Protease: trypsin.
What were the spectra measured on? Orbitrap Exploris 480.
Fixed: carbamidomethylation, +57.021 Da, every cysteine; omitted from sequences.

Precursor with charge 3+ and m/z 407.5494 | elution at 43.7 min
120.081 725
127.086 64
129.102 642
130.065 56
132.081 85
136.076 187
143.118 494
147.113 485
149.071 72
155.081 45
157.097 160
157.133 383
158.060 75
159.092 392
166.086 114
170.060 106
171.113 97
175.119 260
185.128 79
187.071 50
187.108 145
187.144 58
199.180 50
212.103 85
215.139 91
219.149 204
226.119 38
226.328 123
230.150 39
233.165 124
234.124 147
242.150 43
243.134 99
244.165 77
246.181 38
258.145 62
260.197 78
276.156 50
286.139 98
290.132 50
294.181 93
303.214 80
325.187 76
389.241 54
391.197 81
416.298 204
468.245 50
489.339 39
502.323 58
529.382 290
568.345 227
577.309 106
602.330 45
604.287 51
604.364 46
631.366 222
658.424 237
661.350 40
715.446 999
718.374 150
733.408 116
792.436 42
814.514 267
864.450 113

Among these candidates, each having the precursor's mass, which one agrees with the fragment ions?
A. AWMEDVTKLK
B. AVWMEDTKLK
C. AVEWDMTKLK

The peptide is AVWMEDTKLK (B). Matched b and y ions: 3 for A, 7 for B and 4 for C.

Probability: 0.99
Peaks accounted for: y1-H2O 129.102 | a2 143.118 | y1 147.113 | imm W 159.092 | b2 171.113 | y2 260.197 | y4 489.339 | y5 604.364 | y6 733.408 | y7 864.450